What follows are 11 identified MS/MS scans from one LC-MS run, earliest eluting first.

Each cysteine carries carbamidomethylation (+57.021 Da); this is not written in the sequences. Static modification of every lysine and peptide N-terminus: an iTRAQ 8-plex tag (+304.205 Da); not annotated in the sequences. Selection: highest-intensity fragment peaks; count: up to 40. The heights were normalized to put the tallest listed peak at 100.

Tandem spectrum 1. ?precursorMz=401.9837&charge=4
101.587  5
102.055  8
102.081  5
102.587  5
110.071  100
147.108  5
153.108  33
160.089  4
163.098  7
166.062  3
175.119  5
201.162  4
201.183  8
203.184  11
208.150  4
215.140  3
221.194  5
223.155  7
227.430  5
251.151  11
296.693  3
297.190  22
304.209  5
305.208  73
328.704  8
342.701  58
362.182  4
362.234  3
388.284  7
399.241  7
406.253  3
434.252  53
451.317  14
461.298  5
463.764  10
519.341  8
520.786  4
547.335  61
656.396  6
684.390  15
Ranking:
* EIHLENNK - 0.99
Assigned peaks:
* 102.06 = Imm-E
* 110.07 = Imm-H
* 305.21 = whole tag
* 342.70 = b3++
* 399.24 = b4++
* 406.25 = a1
* 434.25 = b1
* 451.32 = y1
* 463.76 = b5++
* 519.34 = a2
* 520.79 = b6++
* 547.34 = b2
* 656.40 = a3
* 684.39 = b3

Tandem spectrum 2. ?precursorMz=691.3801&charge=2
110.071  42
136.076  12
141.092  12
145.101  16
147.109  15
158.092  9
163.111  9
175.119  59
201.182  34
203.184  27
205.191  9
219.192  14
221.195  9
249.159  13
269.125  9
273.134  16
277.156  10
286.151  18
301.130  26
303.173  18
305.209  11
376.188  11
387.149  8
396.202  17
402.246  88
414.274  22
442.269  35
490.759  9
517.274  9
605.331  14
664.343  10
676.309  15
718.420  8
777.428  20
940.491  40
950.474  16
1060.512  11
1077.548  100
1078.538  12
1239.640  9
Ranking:
* HYLFDVQR - 0.99
Assigned peaks:
* 110.07 = Imm-H
* 136.08 = Imm-Y
* 158.09 = y1-NH3
* 175.12 = y1
* 249.16 = int(YL-CO)
* 277.16 = int(YL)
* 286.15 = y2-NH3
* 376.19 = int(LFD)
* 402.25 = y3
* 414.27 = a1
* 442.27 = b1
* 490.76 = b5++
* 517.27 = y4
* 605.33 = b2
* 664.34 = y5
* 718.42 = b3
* 777.43 = y6
* 940.49 = y7

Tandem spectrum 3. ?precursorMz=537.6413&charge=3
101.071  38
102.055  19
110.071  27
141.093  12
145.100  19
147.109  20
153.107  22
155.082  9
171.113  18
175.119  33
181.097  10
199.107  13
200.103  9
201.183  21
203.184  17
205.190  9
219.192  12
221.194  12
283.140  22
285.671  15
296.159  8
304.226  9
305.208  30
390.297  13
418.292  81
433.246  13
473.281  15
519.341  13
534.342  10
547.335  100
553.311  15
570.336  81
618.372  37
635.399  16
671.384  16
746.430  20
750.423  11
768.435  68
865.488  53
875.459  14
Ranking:
* LEAQPPTPGQLR - 0.99
Assigned peaks:
* 101.07 = Imm-Q
* 102.06 = Imm-E
* 155.08 = int(PG)
* 171.11 = int(PT-CO)
* 175.12 = y1
* 181.10 = int(PT-H2O)
* 199.11 = int(PT)
* 200.10 = int(AQ)
* 283.14 = int(PGQ)
* 285.67 = y5++
* 296.16 = int(PPT)
* 390.30 = a1
* 418.29 = b1
* 433.25 = y8++
* 473.28 = y4
* 519.34 = a2
* 547.34 = b2
* 553.31 = y5-NH3
* 570.34 = y5
* 618.37 = b3
* 671.38 = y6
* 746.43 = b4
* 750.42 = y7-H2O
* 768.44 = y7
* 865.49 = y8

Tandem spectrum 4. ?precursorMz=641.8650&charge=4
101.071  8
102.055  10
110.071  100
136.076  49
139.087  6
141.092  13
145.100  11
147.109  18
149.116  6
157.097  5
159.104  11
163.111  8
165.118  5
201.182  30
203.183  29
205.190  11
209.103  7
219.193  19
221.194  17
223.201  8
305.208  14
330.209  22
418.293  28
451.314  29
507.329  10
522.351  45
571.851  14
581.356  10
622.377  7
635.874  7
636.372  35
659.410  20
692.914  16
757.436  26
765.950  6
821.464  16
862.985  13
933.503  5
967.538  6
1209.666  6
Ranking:
* LYKEELEQTYHAK - 0.99
Assigned peaks:
* 101.07 = Imm-Q
* 102.06 = Imm-E
* 110.07 = Imm-H
* 136.08 = Imm-Y
* 209.10 = int(HA)
* 305.21 = whole tag
* 330.21 = y3++
* 418.29 = b1
* 451.31 = y1
* 507.33 = b3++
* 522.35 = y2
* 571.85 = b4++
* 581.36 = b2
* 636.37 = b5++
* 659.41 = y3
* 692.91 = b6++
* 757.44 = b7++
* 821.46 = b8++
* 862.99 = b9-H2O++

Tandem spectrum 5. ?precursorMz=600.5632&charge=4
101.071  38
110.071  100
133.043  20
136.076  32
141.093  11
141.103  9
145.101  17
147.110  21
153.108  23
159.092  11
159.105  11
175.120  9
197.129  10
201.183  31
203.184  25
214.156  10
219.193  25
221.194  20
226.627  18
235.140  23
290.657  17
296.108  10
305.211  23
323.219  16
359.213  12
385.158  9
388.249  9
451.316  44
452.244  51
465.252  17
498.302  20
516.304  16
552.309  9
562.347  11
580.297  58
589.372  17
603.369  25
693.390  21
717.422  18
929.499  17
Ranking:
* M(+15.99)QLVQLCYNPDHEK - 0.90
Assigned peaks:
* 101.07 = Imm-Q
* 110.07 = Imm-H
* 133.04 = Imm-C(cam)
* 136.08 = Imm-Y
* 305.21 = whole tag
* 359.21 = y3++
* 451.32 = y1
* 452.24 = b1
* 465.25 = y5++
* 516.30 = b2-CH4SO
* 552.31 = a2
* 562.35 = y2-H2O
* 580.30 = b2
* 693.39 = b3
* 717.42 = y3
* 929.50 = y5

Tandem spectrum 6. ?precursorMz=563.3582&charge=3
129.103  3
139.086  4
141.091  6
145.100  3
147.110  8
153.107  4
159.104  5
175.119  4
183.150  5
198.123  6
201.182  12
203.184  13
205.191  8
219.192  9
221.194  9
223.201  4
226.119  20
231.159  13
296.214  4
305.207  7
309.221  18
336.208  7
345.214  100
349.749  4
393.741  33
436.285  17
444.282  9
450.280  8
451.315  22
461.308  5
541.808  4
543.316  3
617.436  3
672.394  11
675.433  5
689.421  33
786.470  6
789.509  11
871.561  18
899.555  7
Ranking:
* RLDPIPQLK - 0.99
Assigned peaks:
* 198.12 = int(PQ-CO)
* 226.12 = int(PQ)
* 231.16 = b1++
* 336.21 = b3-H2O++
* 345.21 = b3++
* 393.74 = b4++
* 450.28 = b5++
* 451.32 = y1
* 461.31 = b1
* 672.39 = b3-NH3
* 675.43 = y3-NH3
* 689.42 = b3
* 786.47 = b4
* 789.51 = y4
* 871.56 = a5
* 899.56 = b5

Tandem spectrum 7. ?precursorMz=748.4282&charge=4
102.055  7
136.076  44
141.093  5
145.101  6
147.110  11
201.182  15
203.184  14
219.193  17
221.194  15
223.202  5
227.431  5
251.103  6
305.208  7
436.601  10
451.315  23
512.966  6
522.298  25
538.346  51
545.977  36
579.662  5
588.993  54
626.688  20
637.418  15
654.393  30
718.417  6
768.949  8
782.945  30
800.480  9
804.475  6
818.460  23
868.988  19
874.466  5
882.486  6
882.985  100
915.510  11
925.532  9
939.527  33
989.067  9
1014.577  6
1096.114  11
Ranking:
* KLRGEDQEAELVVDYVSK - 0.99
Assigned peaks:
* 102.06 = Imm-E
* 136.08 = Imm-Y
* 436.60 = b6+++
* 451.32 = y1
* 522.30 = b8+++
* 538.35 = y2
* 545.98 = b9+++
* 588.99 = b10+++
* 626.69 = b11+++
* 637.42 = y3
* 654.39 = b6++
* 718.42 = b7++
* 782.95 = b8++
* 800.48 = y4
* 818.46 = b9++
* 874.47 = b10-NH3++
* 882.99 = b10++
* 915.51 = y5
* 939.53 = b11++
* 989.07 = b12++
* 1014.58 = y6
* 1096.11 = b14++

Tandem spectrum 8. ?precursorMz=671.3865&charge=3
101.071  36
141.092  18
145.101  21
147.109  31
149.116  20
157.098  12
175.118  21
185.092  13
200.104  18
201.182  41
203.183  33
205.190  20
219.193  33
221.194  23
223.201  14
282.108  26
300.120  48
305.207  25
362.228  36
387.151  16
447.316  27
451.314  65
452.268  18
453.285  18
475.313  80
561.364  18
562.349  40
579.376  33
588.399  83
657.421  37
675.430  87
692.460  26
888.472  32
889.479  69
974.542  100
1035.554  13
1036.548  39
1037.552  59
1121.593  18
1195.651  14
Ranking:
* GLISPSDFAQLQK - 0.99
Assigned peaks:
* 101.07 = Imm-Q
* 157.10 = int(SP-CO)
* 185.09 = int(SP)
* 362.23 = b1
* 387.15 = int(SPSD)
* 447.32 = a2
* 451.31 = y1
* 475.31 = b2
* 561.36 = y2-H2O
* 562.35 = y2-NH3
* 579.38 = y2
* 588.40 = b3
* 657.42 = b4-H2O
* 675.43 = b4
* 692.46 = y3
* 974.54 = b7
* 1121.59 = b8

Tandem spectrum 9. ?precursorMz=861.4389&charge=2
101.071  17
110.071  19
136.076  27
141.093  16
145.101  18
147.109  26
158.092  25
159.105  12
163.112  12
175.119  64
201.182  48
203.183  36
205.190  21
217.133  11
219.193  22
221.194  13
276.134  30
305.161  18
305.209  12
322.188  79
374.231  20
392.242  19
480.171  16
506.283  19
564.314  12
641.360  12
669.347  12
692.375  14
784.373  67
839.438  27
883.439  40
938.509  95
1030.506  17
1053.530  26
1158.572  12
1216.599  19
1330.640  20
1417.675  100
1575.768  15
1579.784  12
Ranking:
* SNYDVFQLEFR - 0.99
Assigned peaks:
* 101.07 = Imm-Q
* 136.08 = Imm-Y
* 158.09 = y1-NH3
* 175.12 = y1
* 276.13 = int(FQ)
* 305.16 = y2-NH3
* 305.21 = whole tag
* 322.19 = y2
* 392.24 = b1
* 506.28 = b2
* 564.31 = y4
* 641.36 = a3
* 669.35 = b3
* 692.38 = y5
* 784.37 = b4
* 839.44 = y6
* 883.44 = b5
* 938.51 = y7
* 1030.51 = b6
* 1053.53 = y8
* 1158.57 = b7
* 1216.60 = y9
* 1330.64 = y10

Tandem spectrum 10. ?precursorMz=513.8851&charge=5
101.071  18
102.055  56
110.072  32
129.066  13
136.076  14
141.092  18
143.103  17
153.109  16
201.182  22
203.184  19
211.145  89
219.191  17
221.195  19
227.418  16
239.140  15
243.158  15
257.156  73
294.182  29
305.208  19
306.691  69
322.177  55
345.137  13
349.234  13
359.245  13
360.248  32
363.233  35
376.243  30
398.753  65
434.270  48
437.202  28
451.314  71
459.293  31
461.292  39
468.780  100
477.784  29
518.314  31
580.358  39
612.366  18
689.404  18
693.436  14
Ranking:
* AHVLAASVEQATENFLEK - 0.99
Assigned peaks:
* 101.07 = Imm-Q
* 102.06 = Imm-E
* 110.07 = Imm-H
* 257.16 = b2++
* 305.21 = whole tag
* 306.69 = b3++
* 345.14 = int(TEN)
* 363.23 = b4++
* 376.24 = b1
* 398.75 = b5++
* 434.27 = b6++
* 451.31 = y1
* 468.78 = b7-H2O++
* 477.78 = b7++
* 518.31 = b8-H2O++
* 580.36 = y2
* 612.37 = b3
* 693.44 = y3

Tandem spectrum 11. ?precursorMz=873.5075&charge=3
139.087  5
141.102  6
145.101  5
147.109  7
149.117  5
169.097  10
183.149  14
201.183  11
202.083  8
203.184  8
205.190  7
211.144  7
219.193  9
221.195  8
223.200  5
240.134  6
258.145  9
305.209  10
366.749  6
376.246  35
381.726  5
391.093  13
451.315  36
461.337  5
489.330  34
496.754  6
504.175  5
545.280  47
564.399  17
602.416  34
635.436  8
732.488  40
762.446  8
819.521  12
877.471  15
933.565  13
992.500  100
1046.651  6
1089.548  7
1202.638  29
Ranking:
* ALLCDDPLLSGLLNSPALK - 0.99
Assigned peaks:
* 141.10 = int(PA-CO)
* 169.10 = int(PA)
* 183.15 = int(PL-CO)
* 202.08 = int(NS)
* 211.14 = int(PL)
* 240.13 = int(LSG-H2O)
* 258.15 = int(LSG)
* 305.21 = whole tag
* 366.75 = y4++
* 376.25 = b1
* 391.09 = int(CDD)
* 451.32 = y1
* 461.34 = a2
* 489.33 = b2
* 504.18 = int(LCDD)
* 564.40 = y2
* 602.42 = b3
* 635.44 = y3
* 732.49 = y4
* 762.45 = b4
* 819.52 = y5
* 877.47 = b5
* 933.57 = y6
* 992.50 = b6
* 1046.65 = y7
* 1089.55 = b7
* 1202.64 = b8

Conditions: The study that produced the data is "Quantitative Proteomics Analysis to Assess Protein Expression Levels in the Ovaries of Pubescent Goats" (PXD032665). organism=Capra hircus. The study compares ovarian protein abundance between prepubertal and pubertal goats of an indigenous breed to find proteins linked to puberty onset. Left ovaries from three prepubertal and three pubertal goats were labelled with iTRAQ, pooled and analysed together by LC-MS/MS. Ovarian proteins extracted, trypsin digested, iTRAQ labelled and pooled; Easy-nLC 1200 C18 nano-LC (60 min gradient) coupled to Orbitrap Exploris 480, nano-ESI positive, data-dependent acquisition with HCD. The sample: strain: Anhui white goat; material: ovary; itraq mix: prepubertal and pubertal ovaries. Digestion was done with trypsin.